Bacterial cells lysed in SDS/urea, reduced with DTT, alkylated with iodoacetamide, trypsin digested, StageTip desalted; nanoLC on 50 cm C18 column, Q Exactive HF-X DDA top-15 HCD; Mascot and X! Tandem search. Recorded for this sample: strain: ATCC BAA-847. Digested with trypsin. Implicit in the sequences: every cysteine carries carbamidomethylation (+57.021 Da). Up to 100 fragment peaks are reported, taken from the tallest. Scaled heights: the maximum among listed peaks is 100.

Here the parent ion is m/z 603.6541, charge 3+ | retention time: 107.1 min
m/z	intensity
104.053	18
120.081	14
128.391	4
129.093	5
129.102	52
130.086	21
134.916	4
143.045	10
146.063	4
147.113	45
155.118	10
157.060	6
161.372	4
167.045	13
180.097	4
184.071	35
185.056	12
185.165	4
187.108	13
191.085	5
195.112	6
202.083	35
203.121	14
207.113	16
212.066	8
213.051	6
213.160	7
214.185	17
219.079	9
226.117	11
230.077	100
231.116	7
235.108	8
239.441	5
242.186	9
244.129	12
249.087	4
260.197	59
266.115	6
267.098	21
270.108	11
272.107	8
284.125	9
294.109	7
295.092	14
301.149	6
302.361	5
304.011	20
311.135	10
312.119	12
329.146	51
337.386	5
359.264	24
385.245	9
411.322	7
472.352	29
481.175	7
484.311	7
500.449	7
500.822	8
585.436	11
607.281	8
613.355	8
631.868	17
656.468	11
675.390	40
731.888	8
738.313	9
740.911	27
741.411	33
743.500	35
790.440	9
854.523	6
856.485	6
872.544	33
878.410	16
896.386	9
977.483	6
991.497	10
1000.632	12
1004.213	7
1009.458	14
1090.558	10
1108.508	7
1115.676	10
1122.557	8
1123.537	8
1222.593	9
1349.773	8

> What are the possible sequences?
NDVMSFDKESAILVLK
Confidence: high

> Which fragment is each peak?
imm(M) = 104.05, imm(F) = 120.08, y1-H2O = 129.10, y1-NH3 = 130.09, y1 = 147.11, int(LV-CO) = 185.17, int(MS-CO) = 191.09, a2 = 202.08, int(VM-CO) = 203.12, int(SF-CO) = 207.11, b2-H2O = 212.07, b2-NH3 = 213.05, int(LV) = 213.16, int(MS) = 219.08, b2 = 230.08, int(VM) = 231.12, int(SF) = 235.11, y2-H2O = 242.19, int(DK) = 244.13, y2 = 260.20, a3 = 301.15, b3-H2O = 311.14, b3-NH3 = 312.12, b3 = 329.15, y3 = 359.26, int(SAIL) = 385.25, y4 = 472.35, int(MSFD) = 481.18, y9++ = 500.82, y5 = 585.44, y11++ = 631.87, y6 = 656.47, y12++ = 675.39, y13++ = 740.91, y13++ isotope = 741.41, y7 = 743.50, y14++ = 790.44, y8-H2O = 854.52, y8 = 872.54, y9 = 1000.63, y10 = 1115.68, y12 = 1349.77